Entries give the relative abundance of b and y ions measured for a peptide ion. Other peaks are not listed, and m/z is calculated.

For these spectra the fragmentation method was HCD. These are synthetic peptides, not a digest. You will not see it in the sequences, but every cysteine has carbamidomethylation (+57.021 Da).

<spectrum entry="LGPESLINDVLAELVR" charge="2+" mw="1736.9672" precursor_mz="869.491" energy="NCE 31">
<Mz>175.119 268.166 274.187 387.271 397.208 484.240 516.314 587.351 597.324 700.435 710.408 784.438 799.504 812.949 914.531 1028.573 1141.658 1254.742 1341.774 1470.816</Mz>
<int>160 50 30 110 90 100 100 210 190 230 70 230 280 60 290 999 819 280 340 60</int>
<annotation>"y1" "b3" "y2" "y3" "b4" "b5" "y4" "y5" "b6" "y6" "b7" "y14²⁺" "y7" "y15²⁺" "y8" "y9" "y10" "y11" "y12" "y13"</annotation>
</spectrum>

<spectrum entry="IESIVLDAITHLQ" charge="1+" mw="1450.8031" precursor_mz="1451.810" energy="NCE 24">
<Mz>397.219 498.267 682.388 797.415 841.467 910.499 954.551 1055.598 1192.657 1305.741</Mz>
<int>80 180 240 60 90 80 80 110 390 999</int>
<annotation>"y3" "y4" "y6" "y7" "b8" "y8" "b9" "b10" "b11" "b12"</annotation>
</spectrum>

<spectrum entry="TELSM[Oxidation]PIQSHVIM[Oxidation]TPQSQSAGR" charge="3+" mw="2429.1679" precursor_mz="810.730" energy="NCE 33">
<Mz>175.119 231.098 232.140 303.178 344.182 390.210 415.709 431.214 466.233 518.268 605.300 714.357 733.359 757.873 821.902 830.411 878.444 913.445 926.970 931.459 1000.488 1044.004 1078.495 1100.546 1191.579 1290.647 1427.706 1514.738</Mz>
<int>20 999 20 30 130 100 100 100 30 30 180 70 100 20 80 739 20 20 460 350 40 50 190 20 290 120 60 70</int>
<annotation>"y1" "b2" "y2" "y3" "b3" "y4" "y8²⁺" "b4" "y9²⁺" "y5" "y6" "y13²⁺" "y7" "y14²⁺" "y15²⁺" "y8" "y16²⁺" "b16²⁺" "y17²⁺" "y9" "y18²⁺" "y19²⁺" "y10" "y20²⁺" "y11" "y12" "y13" "y14"</annotation>
</spectrum>

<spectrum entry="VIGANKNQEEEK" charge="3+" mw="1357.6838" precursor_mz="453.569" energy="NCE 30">
<Mz>147.113 213.160 270.181 276.155 405.198 452.722 509.744 534.241 545.262 573.773 630.315 662.299 776.342 904.437 1018.480</Mz>
<int>130 130 20 110 40 40 140 50 50 999 260 50 190 60 40</int>
<annotation>"y1" "b2" "b3" "y2" "y3" "y7²⁺" "y8²⁺" "y4" "y9²⁺" "y10²⁺" "y11²⁺" "y5" "y6" "y7" "y8"</annotation>
</spectrum>

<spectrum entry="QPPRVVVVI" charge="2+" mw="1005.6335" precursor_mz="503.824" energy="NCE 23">
<Mz>132.102 226.119 231.170 330.239 388.742 438.277 439.795 677.409 776.478 781.529 875.546</Mz>
<int>871 26 999 77 77 230 77 51 461 307 333</int>
<annotation>"y1" "b2" "y2" "y3" "b7²⁺" "b8²⁺" "y8²⁺" "b6" "b7" "y7" "b8"</annotation>
</spectrum>

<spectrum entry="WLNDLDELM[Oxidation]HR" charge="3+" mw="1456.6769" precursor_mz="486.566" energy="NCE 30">
<Mz>156.593 175.119 286.652 300.171 312.178 351.174 408.687 414.214 459.213 465.229 522.743 529.241 572.297 579.764 636.306 701.340 757.352 816.367 929.451 1044.478 1158.521</Mz>
<int>30 480 160 280 559 210 250 20 719 480 589 110 539 999 639 579 30 989 270 240 20</int>
<annotation>"y2²⁺" "y1" "y4²⁺" "b2" "y2" "y5²⁺" "y6²⁺" "b3" "y3" "y7²⁺" "y8²⁺" "b4" "y4" "y9²⁺" "y10²⁺" "y5" "b6" "y6" "y7" "y8" "y9"</annotation>
</spectrum>

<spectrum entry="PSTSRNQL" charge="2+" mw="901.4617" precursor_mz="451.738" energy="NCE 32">
<Mz>132.102 185.092 386.191 529.273 530.305 617.337 643.316 718.384 771.374 805.416</Mz>
<int>20 120 50 10 20 130 30 470 30 999</int>
<annotation>"y1" "b2" "b7²⁺" "b5" "y4" "y5" "b6" "y6" "b7" "y7"</annotation>
</spectrum>

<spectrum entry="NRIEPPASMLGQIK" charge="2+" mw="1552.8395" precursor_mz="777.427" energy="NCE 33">
<Mz>147.113 260.197 271.151 384.235 433.230 445.277 498.750 513.278 521.292 555.292 558.361 583.803 610.331 647.832 704.374 776.433 778.421 865.453 996.493 1041.576 1109.577 1166.599 1283.703 1294.657 1407.741</Mz>
<int>400 440 140 70 180 280 140 999 70 240 160 130 70 50 60 130 220 360 639 699 350 390 100 619 230</int>
<annotation>"y1" "y2" "b2" "b3" "b8²⁺" "y4" "b9²⁺" "b4" "y10²⁺" "b10²⁺" "y5" "b11²⁺" "b5" "b12²⁺" "b13²⁺" "y7" "b7" "b8" "b9" "y10" "b10" "b11" "y12" "b12" "b13"</annotation>
</spectrum>

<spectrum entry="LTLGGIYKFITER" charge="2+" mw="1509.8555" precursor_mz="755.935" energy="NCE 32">
<Mz>175.119 215.139 304.162 385.245 405.209 442.266 478.764 518.293 535.306 555.350 563.816 592.327 648.869 665.362 699.393 793.457 846.508 956.520 993.577 1069.604 1106.661 1126.625 1183.647 1296.731 1336.751 1397.779</Mz>
<int>180 300 30 30 140 130 60 150 30 40 160 519 999 410 539 360 10 769 50 120 30 240 699 350 10 30</int>
<annotation>"y1" "b2" "y2" "b4" "y3" "b5" "y7²⁺" "y4" "y8²⁺" "b6" "y9²⁺" "y10²⁺" "y11²⁺" "y5" "y12²⁺" "y6" "b8" "y7" "b9" "y8" "b10" "y9" "y10" "y11" "b12" "y12"</annotation>
</spectrum>

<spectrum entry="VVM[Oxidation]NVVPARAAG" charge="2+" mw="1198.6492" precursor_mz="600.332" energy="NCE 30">
<Mz>199.144 346.180 374.215 445.252 460.222 501.263 542.305 550.798 559.291 641.373 658.359 740.441 854.484 1001.520</Mz>
<int>130 190 20 30 270 90 999 10 230 839 40 150 330 110</int>
<annotation>"b2" "b3" "y4" "y5" "b4" "y10²⁺" "y6" "y11²⁺" "b5" "y7" "b6" "y8" "y9" "y10"</annotation>
</spectrum>